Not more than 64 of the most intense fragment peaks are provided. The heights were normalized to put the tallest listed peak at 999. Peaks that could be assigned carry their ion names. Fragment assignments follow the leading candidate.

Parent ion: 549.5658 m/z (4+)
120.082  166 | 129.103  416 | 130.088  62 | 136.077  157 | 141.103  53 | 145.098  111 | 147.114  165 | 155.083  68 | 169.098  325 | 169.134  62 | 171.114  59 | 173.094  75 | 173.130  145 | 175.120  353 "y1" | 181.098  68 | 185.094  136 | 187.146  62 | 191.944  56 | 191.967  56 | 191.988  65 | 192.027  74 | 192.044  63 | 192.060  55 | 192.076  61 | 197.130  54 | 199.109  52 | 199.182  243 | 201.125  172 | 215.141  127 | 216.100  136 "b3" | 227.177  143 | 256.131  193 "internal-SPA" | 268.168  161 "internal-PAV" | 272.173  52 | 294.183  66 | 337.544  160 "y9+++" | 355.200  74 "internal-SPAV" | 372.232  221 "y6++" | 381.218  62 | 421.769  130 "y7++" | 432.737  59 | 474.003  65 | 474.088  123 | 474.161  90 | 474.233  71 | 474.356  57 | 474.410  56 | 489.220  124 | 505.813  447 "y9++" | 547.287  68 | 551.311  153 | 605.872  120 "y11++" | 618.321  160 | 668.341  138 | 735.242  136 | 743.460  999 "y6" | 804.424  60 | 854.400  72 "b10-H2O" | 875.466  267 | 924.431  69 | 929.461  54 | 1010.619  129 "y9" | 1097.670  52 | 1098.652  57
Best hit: GGTSQVGSPTLLSPAVPSKQKR, probability 0.90
PTMs: none
Chemical formula: C94H163N29O31
Theoretical neutral mass: 2194.2070 Da
Matched intensity: 37%
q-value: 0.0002
Source protein: Structure-specific endonuclease subunit SLX4 (SLX4, Q8IY92)
Taxon: Homo sapiens
Measured neutral mass: 2194.234 Da
Stretches of unproven order: G1-T3, S4-L11, L12-S13, P14-A15, P17-K21

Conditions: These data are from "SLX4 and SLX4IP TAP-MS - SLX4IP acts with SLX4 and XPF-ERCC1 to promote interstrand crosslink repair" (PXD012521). The sample was prepared from Homo sapiens. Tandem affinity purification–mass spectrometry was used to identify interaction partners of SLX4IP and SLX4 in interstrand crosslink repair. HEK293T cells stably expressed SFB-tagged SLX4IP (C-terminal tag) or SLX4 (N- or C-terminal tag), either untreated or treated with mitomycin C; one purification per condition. Conditions of this sample: strain: HEK293T; material: cells; treatment: untreated; extract: tandem affinity purification (streptavidin and S-protein beads). Digestion protease: trypsin. Fragment spectra were generated by HCD and measured on Q Exactive.